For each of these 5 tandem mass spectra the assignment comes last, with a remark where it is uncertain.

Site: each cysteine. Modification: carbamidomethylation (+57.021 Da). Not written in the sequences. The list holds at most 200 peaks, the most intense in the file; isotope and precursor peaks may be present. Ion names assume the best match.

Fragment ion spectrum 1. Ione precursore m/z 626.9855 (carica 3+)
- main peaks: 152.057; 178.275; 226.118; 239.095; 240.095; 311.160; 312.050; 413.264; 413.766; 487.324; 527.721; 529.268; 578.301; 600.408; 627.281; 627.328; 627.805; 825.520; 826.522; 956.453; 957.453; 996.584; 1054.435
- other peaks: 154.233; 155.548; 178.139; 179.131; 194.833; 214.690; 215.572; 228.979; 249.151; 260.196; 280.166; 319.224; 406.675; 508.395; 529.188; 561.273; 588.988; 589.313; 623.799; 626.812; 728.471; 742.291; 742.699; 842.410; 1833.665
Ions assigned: -
Top candidate: not identified

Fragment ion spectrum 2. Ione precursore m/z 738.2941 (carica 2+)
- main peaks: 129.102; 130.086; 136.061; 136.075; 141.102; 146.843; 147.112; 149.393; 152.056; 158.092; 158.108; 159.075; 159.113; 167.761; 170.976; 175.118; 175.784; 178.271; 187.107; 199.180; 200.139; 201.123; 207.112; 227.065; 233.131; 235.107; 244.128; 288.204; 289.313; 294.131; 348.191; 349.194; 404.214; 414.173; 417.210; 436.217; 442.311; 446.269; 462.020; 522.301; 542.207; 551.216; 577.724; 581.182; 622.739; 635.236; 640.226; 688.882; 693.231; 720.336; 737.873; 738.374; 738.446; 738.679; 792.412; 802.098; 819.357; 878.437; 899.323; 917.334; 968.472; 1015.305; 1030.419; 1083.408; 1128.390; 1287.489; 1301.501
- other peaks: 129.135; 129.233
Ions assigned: -
Top candidate: not identified

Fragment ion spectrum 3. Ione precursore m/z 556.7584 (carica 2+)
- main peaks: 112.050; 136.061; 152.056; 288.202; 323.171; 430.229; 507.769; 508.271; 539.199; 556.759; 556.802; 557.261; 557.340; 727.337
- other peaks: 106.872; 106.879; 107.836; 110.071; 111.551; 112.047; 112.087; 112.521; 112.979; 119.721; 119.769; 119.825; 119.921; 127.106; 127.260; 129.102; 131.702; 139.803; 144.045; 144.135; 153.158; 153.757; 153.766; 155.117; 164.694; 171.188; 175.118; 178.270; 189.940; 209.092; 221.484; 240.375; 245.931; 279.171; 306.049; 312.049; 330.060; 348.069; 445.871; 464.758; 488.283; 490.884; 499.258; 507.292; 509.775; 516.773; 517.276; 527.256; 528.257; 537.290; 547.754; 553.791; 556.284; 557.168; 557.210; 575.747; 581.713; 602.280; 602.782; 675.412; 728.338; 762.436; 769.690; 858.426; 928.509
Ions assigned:
* 175.118 = y(1)
* 288.202 = y(2)
* 488.283 = y(4)
* 858.426 = y(8)-H3PO4
* 527.256 = b(5)-H3PO4
* 727.337 = b(7)-H3PO4
* 507.769 = parent-H3PO4²⁺
* 547.754 = parent-H2O²⁺
* 556.759 = parent²⁺
* 112.087 = immonium R-NH3
* 508.271 = parent-H3PO4²⁺ 13C
* 528.257 = b(5)-H3PO4 13C
* 728.338 = b(7)-H3PO4 13C
Top candidate: RSVS(+79.97)DAELR, probability 75%; RS(+79.97)VSDAELR, probability 20%

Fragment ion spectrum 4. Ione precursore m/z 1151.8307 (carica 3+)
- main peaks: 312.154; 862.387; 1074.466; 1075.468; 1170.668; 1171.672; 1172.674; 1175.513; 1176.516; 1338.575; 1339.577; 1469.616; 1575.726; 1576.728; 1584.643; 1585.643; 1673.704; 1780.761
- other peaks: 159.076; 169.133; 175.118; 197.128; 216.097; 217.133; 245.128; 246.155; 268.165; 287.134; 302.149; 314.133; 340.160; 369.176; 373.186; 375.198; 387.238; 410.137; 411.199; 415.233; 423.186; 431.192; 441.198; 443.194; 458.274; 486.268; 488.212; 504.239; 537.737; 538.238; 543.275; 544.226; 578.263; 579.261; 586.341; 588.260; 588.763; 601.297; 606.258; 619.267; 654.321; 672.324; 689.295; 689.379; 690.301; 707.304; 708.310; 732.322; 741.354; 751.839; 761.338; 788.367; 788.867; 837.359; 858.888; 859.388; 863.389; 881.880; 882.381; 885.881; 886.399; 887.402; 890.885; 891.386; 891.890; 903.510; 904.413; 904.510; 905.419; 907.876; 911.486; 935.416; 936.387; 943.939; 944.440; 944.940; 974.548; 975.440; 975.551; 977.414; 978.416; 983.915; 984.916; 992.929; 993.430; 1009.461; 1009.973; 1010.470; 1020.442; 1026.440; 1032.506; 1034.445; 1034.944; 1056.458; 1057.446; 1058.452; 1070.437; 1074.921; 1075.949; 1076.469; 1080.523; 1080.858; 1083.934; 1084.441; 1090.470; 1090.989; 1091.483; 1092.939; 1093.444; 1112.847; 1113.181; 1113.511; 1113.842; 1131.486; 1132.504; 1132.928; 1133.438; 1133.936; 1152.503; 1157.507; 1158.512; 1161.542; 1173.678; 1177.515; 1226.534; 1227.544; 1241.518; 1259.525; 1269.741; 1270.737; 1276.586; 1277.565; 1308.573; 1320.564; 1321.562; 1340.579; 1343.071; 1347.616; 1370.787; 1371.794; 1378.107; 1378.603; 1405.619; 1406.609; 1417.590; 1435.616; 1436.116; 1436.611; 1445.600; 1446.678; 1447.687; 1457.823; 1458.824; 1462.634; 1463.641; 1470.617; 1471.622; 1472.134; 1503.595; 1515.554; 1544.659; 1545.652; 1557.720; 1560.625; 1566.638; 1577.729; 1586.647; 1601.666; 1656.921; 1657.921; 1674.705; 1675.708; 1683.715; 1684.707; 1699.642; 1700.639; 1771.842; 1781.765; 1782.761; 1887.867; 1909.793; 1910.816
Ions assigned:
* 175.118 = y(1)
* 246.155 = y(2)
* 375.198 = y(3)
* 504.239 = y(4)
* 619.267 = y(5)
* 690.301 = y(6)
* 761.338 = y(7)
* 862.387 = y(8)
* 977.414 = y(9)
* 1074.466 = y(10)
* 537.737 = y(10)²⁺
* 1175.513 = y(11)
* 588.260 = y(11)²⁺
* 1338.575 = y(12)
* 1469.616 = y(13)
* 1584.643 = y(14)
* 1683.715 = y(15)
* 1780.761 = y(16)
* 890.885 = y(16)²⁺
* 1909.793 = y(17)
* 1226.534 = y(22)²⁺
* 268.165 = b(3)
* 415.233 = b(4)
* 486.268 = b(5)
* 601.297 = b(6)
* 1259.525 = b(11)
* 1445.600 = b(13)
* 1544.659 = b(14)
* 1673.704 = b(15)
* 837.359 = b(15)²⁺
* 885.881 = b(16)²⁺
* 935.416 = b(17)²⁺
* 992.929 = b(18)²⁺
* 1058.452 = b(19)²⁺
* 423.186 = y(8)-NH3²⁺
* 1056.458 = y(10)-H2O
* 1057.446 = y(10)-NH3
* 1157.507 = y(11)-H2O
* 1320.564 = y(12)-H2O
* 1566.638 = y(14)-H2O
* 881.880 = y(16)-H2O²⁺
* 1378.107 = y(25)-H3PO4²⁺
* 1435.616 = y(26)-H3PO4²⁺
* 654.321 = b(7)-H2O
* 741.354 = b(8)-H3PO4
* 904.413 = b(9)-H3PO4
* 1032.506 = b(10)-H3PO4
* 1241.518 = b(11)-H2O
* 1347.616 = b(13)-H3PO4
* 1446.678 = b(14)-H3PO4
* 1575.726 = b(15)-H3PO4
* 788.367 = b(15)-H3PO4²⁺
* 1771.842 = b(17)-H3PO4
* 943.939 = b(18)-H3PO4²⁺
* 983.915 = b(18)-H2O²⁺
* 1009.461 = b(19)-H3PO4²⁺
* 1090.989 = b(20)-H3PO4²⁺
* 387.238 = a(4)
* 458.274 = a(5)
* 1417.590 = a(13)
* 169.133 = int(PV-CO)
* 197.128 = int(PV)
* 217.133 = int(PF-CO)
* 245.128 = int(PF)
* 302.149 = int(GPF)
* 312.154 = int(PVD)
* 314.133 = int(TPD)
* 373.186 = int(GPFA)
* 410.137 = int(DMY)
* 431.192 = int(PFAD)
* 441.198 = int(EPVD)
* 443.194 = int(PVDM)
* 606.258 = int(PVDMY)
* 707.304 = int(PVDMYT)
* 538.238 = y(10)²⁺ 13C
* 588.763 = y(11)²⁺ 13C
* 708.310 = int(PVDMYT) 13C
* 788.867 = b(15)-H3PO4²⁺ 13C
* 863.389 = y(8) 13C
* 882.381 = y(16)-H2O²⁺ 13C
* 891.386 = y(16)²⁺ 13C
* 891.890 = y(16)²⁺ 13C2
* 905.419 = b(9)-H3PO4 13C
* 944.440 = b(18)-H3PO4²⁺ 13C
* 944.940 = b(18)-H3PO4²⁺ 13C2
* 978.416 = y(9) 13C
* 993.430 = b(18)²⁺ 13C
* 1009.973 = b(19)-H3PO4²⁺ 13C
* 1010.470 = b(19)-H3PO4²⁺ 13C2
* 1075.468 = y(10) 13C
* 1076.469 = y(10) 13C2
* 1091.483 = b(20)-H3PO4²⁺ 13C
* 1158.512 = y(11)-H2O 13C
* 1176.516 = y(11) 13C
* 1177.515 = y(11) 13C2
* 1321.562 = y(12)-H2O 13C
* 1339.577 = y(12) 13C
* 1340.579 = y(12) 13C2
* 1378.603 = y(25)-H3PO4²⁺ 13C
* 1436.116 = y(26)-H3PO4²⁺ 13C
* 1436.611 = y(26)-H3PO4²⁺ 13C2
* 1447.687 = b(14)-H3PO4 13C
* 1470.617 = y(13) 13C
* 1471.622 = y(13) 13C2
* 1545.652 = b(14) 13C
* 1576.728 = b(15)-H3PO4 13C
* 1577.729 = b(15)-H3PO4 13C2
* 1585.643 = y(14) 13C
* 1586.647 = y(14) 13C2
* 1674.705 = b(15) 13C
* 1675.708 = b(15) 13C2
* 1684.707 = y(15) 13C
* 1781.765 = y(16) 13C
* 1782.761 = y(16) 13C2
* 1910.816 = y(17) 13C
Top candidate: IGPFADAS(+79.97)YKEGEVEPVDMYTPDTAADEEAR, probability 99%
Formula: C146H218N35O58PS; Share of listed intensity explained: 73%; Order not fixed by the main ion series: I1-P3, A7-Y9, K10-E11, G12-E13

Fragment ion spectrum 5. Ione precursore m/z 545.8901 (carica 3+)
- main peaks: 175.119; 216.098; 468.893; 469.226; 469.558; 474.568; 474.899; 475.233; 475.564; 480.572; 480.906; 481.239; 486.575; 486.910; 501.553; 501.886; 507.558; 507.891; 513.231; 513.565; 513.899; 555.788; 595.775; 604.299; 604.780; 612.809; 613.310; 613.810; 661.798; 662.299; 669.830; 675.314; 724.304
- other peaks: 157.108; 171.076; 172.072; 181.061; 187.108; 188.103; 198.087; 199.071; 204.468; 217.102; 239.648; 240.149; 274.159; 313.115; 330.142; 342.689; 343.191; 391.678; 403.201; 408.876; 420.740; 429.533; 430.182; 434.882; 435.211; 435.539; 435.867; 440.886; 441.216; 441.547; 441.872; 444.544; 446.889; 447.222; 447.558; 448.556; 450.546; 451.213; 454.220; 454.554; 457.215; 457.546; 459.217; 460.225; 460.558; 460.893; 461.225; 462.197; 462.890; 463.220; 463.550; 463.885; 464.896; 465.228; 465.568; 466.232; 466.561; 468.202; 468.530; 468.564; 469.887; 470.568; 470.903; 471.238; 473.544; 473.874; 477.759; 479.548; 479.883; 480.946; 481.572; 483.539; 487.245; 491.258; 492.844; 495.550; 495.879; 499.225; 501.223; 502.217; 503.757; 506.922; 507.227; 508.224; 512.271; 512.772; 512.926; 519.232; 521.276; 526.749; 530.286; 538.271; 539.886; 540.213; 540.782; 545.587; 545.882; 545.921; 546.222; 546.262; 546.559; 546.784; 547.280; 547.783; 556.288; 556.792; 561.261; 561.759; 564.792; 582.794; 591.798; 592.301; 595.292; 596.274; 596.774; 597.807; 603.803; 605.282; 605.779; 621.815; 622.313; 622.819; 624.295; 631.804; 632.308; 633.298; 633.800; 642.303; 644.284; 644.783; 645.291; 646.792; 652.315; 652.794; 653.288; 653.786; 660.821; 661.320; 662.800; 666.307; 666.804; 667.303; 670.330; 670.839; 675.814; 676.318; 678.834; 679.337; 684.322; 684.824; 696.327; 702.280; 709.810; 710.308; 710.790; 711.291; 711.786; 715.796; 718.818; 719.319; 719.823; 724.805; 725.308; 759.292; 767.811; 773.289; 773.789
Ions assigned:
* 175.119 = y(1)
* 239.648 = y(3)²⁺
* 645.291 = y(4)
* 391.678 = y(5)²⁺
* 526.749 = y(7)²⁺
* 710.790 = y(10)²⁺
* 767.811 = y(11)²⁺
* 216.098 = b(2)
* 330.142 = b(3)
* 157.108 = y(1)-H2O
* 274.159 = y(4)-H3PO4²⁺
* 342.689 = y(5)-H3PO4²⁺
* 420.740 = y(6)-H3PO4²⁺
* 477.759 = y(7)-H3PO4²⁺
* 561.261 = y(8)-H3PO4²⁺
* 604.780 = y(9)-H3PO4²⁺
* 661.798 = y(10)-H3PO4²⁺
* 702.280 = y(10)-NH3²⁺
* 718.818 = y(11)-H3PO4²⁺
* 759.292 = y(11)-NH3²⁺
* 198.087 = b(2)-H2O
* 199.071 = b(2)-NH3
* 313.115 = b(3)-NH3
* 188.103 = a(2)
* 513.231 = parent-H3PO4³⁺
* 539.886 = parent-H2O³⁺
* 540.213 = parent-NH3³⁺
* 545.882 = parent³⁺
* 217.102 = b(2) 13C
* 240.149 = y(3)²⁺ 13C
* 343.191 = y(5)-H3PO4²⁺ 13C
* 513.565 = parent-H3PO4³⁺ 13C
* 513.899 = parent-H3PO4³⁺ 13C2
* 546.222 = parent³⁺ 13C
* 546.559 = parent³⁺ 13C2
* 561.759 = y(8)-H3PO4²⁺ 13C
* 605.282 = y(9)-H3PO4²⁺ 13C
* 605.779 = y(9)-H3PO4²⁺ 13C2
* 662.299 = y(10)-H3PO4²⁺ 13C
* 662.800 = y(10)-H3PO4²⁺ 13C2
* 711.291 = y(10)²⁺ 13C
* 711.786 = y(10)²⁺ 13C2
* 719.319 = y(11)-H3PO4²⁺ 13C
* 719.823 = y(11)-H3PO4²⁺ 13C2
Top candidate: TNNSS(+79.97)NRHS(+79.97)FRR, probability 85%; TNNS(+79.97)SNRHS(+79.97)FRR, probability 15%
Formula: C58H96N26O26P2; Share of listed intensity explained: 21%; Order not fixed by the main ion series: S4-S5, N6-R7, F10-R11

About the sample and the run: The study covers Saccharomyces cerevisiae and Homo sapiens. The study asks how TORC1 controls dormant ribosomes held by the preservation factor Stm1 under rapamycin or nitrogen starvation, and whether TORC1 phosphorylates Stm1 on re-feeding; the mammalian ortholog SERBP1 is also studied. The mass spectrometer used for acquisition was Orbitrap Fusion Lumos.